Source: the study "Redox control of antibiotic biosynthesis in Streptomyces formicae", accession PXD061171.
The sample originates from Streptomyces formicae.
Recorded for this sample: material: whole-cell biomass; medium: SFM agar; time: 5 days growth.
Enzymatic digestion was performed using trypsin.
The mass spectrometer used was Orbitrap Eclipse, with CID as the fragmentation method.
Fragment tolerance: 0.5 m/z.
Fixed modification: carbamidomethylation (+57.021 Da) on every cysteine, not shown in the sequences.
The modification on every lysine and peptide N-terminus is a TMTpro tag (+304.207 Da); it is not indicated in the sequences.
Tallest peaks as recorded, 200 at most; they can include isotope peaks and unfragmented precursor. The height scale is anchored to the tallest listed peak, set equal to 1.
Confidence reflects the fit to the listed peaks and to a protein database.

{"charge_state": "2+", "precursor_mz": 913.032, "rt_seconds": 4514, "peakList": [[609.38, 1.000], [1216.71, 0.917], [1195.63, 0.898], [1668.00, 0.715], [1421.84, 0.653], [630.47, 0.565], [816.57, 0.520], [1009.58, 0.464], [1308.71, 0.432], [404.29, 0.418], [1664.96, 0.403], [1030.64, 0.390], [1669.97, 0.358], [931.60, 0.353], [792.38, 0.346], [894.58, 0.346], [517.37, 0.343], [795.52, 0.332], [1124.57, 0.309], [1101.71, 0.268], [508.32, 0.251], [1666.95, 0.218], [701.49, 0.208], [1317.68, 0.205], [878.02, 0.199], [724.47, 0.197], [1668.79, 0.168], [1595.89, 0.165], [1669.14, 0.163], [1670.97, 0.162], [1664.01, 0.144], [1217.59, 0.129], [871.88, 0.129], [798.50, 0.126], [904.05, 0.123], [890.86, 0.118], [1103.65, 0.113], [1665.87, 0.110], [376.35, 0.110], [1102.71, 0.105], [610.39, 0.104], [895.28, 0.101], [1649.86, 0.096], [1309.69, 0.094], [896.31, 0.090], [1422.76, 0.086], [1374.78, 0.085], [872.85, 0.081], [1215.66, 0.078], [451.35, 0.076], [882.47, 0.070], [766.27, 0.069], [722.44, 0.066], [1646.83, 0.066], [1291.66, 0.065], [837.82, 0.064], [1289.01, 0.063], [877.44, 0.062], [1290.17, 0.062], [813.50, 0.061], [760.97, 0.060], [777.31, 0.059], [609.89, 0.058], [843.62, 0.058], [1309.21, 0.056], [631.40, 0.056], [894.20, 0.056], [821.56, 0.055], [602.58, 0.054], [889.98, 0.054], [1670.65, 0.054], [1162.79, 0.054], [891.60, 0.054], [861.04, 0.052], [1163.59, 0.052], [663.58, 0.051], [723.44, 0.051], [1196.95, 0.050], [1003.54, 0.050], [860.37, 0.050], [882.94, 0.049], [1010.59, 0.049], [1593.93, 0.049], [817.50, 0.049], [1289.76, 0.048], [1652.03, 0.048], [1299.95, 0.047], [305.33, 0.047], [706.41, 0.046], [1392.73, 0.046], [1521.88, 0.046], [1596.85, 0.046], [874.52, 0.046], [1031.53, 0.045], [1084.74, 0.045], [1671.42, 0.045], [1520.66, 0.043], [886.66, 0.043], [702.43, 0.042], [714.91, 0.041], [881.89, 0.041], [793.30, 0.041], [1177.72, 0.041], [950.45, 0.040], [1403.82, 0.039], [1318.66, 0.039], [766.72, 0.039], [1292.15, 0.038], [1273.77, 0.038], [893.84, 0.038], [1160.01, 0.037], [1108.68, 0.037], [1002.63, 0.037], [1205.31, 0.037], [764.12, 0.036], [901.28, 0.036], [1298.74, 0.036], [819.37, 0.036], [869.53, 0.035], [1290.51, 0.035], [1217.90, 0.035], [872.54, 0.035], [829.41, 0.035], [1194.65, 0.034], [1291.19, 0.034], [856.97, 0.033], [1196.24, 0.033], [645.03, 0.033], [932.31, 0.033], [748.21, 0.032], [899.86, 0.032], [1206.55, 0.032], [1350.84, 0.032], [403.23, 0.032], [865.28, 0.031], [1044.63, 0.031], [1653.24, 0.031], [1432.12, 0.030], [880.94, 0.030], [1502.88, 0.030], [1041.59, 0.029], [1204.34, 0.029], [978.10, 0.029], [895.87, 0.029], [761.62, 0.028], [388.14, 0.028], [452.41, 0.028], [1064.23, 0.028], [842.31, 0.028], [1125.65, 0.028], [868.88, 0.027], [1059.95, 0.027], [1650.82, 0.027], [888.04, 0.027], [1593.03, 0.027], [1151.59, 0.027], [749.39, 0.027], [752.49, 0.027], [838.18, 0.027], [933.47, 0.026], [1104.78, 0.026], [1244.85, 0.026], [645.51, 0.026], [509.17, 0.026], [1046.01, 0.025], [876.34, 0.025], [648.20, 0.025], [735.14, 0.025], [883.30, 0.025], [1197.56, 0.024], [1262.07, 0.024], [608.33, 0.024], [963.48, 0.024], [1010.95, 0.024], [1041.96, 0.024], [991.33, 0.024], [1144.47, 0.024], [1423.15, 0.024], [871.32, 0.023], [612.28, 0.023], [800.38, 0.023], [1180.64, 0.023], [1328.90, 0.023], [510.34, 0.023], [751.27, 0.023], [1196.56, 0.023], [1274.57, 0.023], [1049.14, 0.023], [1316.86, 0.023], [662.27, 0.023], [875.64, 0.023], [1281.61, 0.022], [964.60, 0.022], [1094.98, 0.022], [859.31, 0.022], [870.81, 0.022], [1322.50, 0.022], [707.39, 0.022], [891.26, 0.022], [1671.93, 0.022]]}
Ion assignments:
- y1, 451.35
- y2, 508.32
- y3, 609.38
- y4, 724.47
- y5, 795.52
- y6, 894.58
- y7, 1009.58
- y8, 1124.57
- y9, 1195.63
- y10, 1308.71
- y11, 1421.84
- b1, 404.29
- b2, 517.37
- b3, 630.47
- b4, 701.49
- b5, 816.57
- b6, 931.60
- b7, 1030.64
- b8, 1101.71
- b9, 1216.71
- b10, 1317.68
- b11, 1374.78
- y4-H2O, 706.41
- y10-NH3, 1291.66
- y11-H2O, 1403.82
- b5-H2O, 798.50
- a1, 376.35
- parent-H2O 2+, 904.05
- y1 isotope, 452.41
- y2 isotope, 509.17
- b3 isotope, 631.40
- b4 isotope, 702.43
- b5 isotope, 817.50
- y7 isotope, 1010.59
- b7 isotope, 1031.53
- b8 isotope, 1102.71
- y8 isotope, 1125.65
- b9 isotope, 1217.59
- b10 isotope, 1318.66
- y11 isotope, 1422.76
Candidate: VLIADDVADTGK (prob. 99%)
Mods: only the fixed ones
Molecular formula: C68[13C]14H139N15[15N]4O26
Monoisotopic mass: 1824.0490 Da
Matched intensity: 53%
Observed mass: 1824.049 Da